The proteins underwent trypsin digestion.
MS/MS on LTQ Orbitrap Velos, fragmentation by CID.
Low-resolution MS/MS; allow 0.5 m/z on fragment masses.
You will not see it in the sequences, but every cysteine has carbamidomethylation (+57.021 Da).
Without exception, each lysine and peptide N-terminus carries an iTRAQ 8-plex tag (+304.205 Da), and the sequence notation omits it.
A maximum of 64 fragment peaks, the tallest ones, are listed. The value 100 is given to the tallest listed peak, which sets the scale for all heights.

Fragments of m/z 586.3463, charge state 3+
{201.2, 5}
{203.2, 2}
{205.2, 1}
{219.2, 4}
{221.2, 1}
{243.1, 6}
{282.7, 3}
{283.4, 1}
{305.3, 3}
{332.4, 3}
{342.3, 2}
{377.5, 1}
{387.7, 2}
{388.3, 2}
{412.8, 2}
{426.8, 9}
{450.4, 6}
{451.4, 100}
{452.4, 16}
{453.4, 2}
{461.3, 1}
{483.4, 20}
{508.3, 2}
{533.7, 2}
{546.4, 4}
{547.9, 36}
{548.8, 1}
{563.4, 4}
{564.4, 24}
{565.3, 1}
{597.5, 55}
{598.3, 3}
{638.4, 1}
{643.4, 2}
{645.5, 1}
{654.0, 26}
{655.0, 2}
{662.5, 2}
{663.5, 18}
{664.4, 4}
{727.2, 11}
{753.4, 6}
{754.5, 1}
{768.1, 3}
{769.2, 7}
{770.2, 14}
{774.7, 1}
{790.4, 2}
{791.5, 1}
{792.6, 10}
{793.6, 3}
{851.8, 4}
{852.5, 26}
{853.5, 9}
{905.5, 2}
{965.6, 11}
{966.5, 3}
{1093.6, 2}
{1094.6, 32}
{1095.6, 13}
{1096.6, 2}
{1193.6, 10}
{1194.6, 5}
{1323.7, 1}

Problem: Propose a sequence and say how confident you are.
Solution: FGEDVLEVIK
Assignment confidence: confident, 99%

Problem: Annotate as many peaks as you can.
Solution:
ion	m/z
y1+	451.4
y2+	564.4
y2++	282.7
y3+	663.5
y3++	332.4
y4+	792.6
b3+	638.4
b4+	753.4
b5+	852.5
b5++	426.8
b6+	965.6
b6++	483.4
b7+	1094.6
b7++	547.9
b8+	1193.6
b8++	597.5
b9++	654.0
y2-H2O+	546.4
y2+ iso1	565.3
y3+ iso1	664.4
b4+ iso1	754.5
y4+ iso1	793.6
b5+ iso1	853.5
b6+ iso1	966.5
b7+ iso1	1095.6
b8+ iso1	1194.6

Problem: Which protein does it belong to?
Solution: Dedicator of cytokinesis 7 (Dock7, A0A8I6ACL2, Rattus norvegicus), residues 1876 to 1885.

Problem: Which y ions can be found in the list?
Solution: y1, y2, y3 and y4.

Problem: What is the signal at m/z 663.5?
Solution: The m/z 663.5 peak is y3+, meaning the last 3 residues (VIK), charge 1+.